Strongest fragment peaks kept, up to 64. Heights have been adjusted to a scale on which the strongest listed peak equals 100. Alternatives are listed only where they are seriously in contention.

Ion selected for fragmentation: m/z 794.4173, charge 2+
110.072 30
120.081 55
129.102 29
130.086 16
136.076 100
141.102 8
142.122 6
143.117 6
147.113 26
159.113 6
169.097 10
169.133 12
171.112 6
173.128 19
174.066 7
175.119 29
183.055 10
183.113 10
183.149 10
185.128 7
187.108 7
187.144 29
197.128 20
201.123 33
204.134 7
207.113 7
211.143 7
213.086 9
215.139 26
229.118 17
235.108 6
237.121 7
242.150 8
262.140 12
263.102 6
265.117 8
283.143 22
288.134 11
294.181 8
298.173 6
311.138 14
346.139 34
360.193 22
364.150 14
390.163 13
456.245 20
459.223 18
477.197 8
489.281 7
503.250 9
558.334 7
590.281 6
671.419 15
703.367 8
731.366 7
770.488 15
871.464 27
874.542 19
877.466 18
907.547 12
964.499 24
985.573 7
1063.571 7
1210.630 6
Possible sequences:
  LTYFVSPYELLDK, 99%
Formula: C77H114N14O22
Theoretical neutral mass: 1586.8232 Da
Precursor mass error: -2.0 ppm
Share of listed intensity explained: 43%
Cleavages seen: 7 of 12
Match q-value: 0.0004
Neutral mass: 1586.820 Da
Interpreted peaks:
mz,ion
120.081,imm(F)
129.102,y1-H2O
130.086,y1-NH3
136.076,imm(Y)
147.113,y1
187.144,a2
197.128,b2-H2O
215.139,b2
262.140,y2
360.193,b3-H2O
390.163,int. PYE
477.197,int. SPYE
503.250,int. PYEL
731.366,int. PYELLD
877.466,y7
964.499,y8
1063.571,y9
1210.630,y10

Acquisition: Species in the dataset: Spodoptera frugiperda and Trichoplusia ni. Conditions of this sample: strain: Sf21; material: cells; extract: tryptic peptides, high pH reversed-phase prefractionated; method: MaxQuant Andromeda peak list, HCD FTMS. Digestion of the proteins employed trypsin. Processing: isotope clusters collapsed and converted to charge 1; other peaks left as measured.